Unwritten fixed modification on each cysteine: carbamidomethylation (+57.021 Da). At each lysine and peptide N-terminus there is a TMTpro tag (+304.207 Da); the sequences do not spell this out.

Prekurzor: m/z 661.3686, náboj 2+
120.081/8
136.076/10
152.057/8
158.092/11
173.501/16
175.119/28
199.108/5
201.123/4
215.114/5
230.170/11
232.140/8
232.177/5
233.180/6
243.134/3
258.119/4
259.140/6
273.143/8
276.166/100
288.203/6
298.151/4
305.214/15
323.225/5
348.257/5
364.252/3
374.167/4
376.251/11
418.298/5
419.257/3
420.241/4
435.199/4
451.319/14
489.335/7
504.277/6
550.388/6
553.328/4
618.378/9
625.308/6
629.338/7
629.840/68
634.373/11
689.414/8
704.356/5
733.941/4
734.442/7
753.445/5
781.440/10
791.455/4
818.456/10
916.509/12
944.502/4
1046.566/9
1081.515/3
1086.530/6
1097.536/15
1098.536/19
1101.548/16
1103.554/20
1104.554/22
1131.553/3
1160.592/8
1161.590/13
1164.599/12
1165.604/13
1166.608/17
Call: ALEAELDTR
Assignment confidence: 99%
Modifications: only the fixed ones; Elemental formula: C50[13C]7H97N13[15N]2O20; Calculated monoisotopic mass: 1320.7210 Da; Error: +1.3 ppm; Share of listed intensity explained: 33%; Bond coverage: 7 of 8; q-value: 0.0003; Source protein: APC regulator of WNT signaling pathway 2 (Apc2, A0ABK0LAD0); Taxon: Rattus norvegicus; Precursor neutral mass: 1320.723 Da; Stretches of unproven order: L6-D7
Annotation: y1-NH3 158.092; y1 175.119; y2-NH3 259.140; y2 276.166; cleaved tag 305.214; a1 348.257; y3-NH3 374.167; b1 376.251; b2 489.335; y4 504.277; b3 618.378; b4 689.414; y6 704.356; b5 818.456; b7 1046.566

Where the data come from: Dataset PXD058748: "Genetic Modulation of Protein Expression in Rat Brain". Derived from Rattus norvegicus. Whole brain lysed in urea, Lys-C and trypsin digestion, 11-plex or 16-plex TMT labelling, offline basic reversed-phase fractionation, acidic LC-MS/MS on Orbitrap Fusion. The digestion used trypsin. Acquisition details: instrument Orbitrap Fusion, fragmentation HCD.